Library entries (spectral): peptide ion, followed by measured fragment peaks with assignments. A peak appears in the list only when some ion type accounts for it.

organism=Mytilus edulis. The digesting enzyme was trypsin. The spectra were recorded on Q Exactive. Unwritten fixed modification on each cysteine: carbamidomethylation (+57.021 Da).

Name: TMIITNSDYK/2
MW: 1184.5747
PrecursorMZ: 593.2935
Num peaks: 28
84.081 41 immonium K-NH3
86.096 100 immonium L/I
87.055 3 immonium N
88.039 3 immonium D
104.053 6 immonium M
129.102 47 y1-H2O+
130.086 11 y1-NH3+
136.075 32 immonium Y
147.112 22 y1+
199.179 14 int(II-CO)
202.081 6 int(NS)
205.099 77 a2+
215.138 8 int(IT)
216.097 8 int(TN)
227.174 8 int(II)
233.094 61 b2+
303.129 3 int(TNS)
310.175 28 y2+
317.106 6 int(NSD)
346.177 11 b3+
418.152 12 int(TNSD)
425.201 6 y3+
512.233 10 y4+
626.274 14 y5+
709.307 4 y6-H2O+
727.322 47 y6+
840.403 39 y7+
953.488 29 y8+
Conf.: 99%

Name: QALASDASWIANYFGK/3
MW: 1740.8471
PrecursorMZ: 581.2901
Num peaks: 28
120.081 34 immonium F
129.102 32 y1-H2O+
130.086 13 y1-NH3+
136.075 20 immonium Y
147.113 17 y1+
159.092 100 immonium W
182.092 6 b2-H2O+
186.087 20 int(AN)
200.103 12 b2+
204.134 26 y2+
295.180 7 b3-H2O+
296.160 20 b3-NH3+
299.171 6 int(IAN)
313.187 17 b3+
349.151 20 int(ANY)
351.203 43 y3+
366.214 6 b4-H2O+
367.195 7 b4-NH3+
425.183 5 int(NYF)
514.264 14 y4+
568.273 17 b6-H2O+
569.262 6 b6-NH3+
628.305 30 y5+
639.311 13 b7-H2O+
682.321 6 y6-NH3+
699.344 83 y6+
726.340 14 b8-H2O+
812.424 29 y7+
Conf.: 99%

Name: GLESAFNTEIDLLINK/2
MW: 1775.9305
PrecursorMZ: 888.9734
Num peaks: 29
129.102 88 y1-H2O+
130.085 19 y1-NH3+
143.118 100 a2+
147.112 21 y1+
159.077 14 int(SA)
171.112 78 b2+
199.180 11 int(LL-CO)
200.140 14 int(IN-CO)
201.123 31 int(ID-CO)
215.138 22 int(LE-CO)
216.097 35 int(NT)
227.173 24 int(LL)
228.133 31 int(IN)
229.117 19 int(ID)
243.133 18 int(LE)
244.130 20 y2-NH3+
261.155 88 y2+
300.157 16 b3+
341.216 14 int(LIN)
342.200 19 int(IDL)
374.237 19 y3+
401.205 16 int(LESA)
487.323 67 y4+
600.405 31 y5+
715.436 22 y6+
1058.605 30 y9+
1172.646 66 y10+
1301.699 21 y11-H2O+
1319.709 62 y11+
Conf.: 99%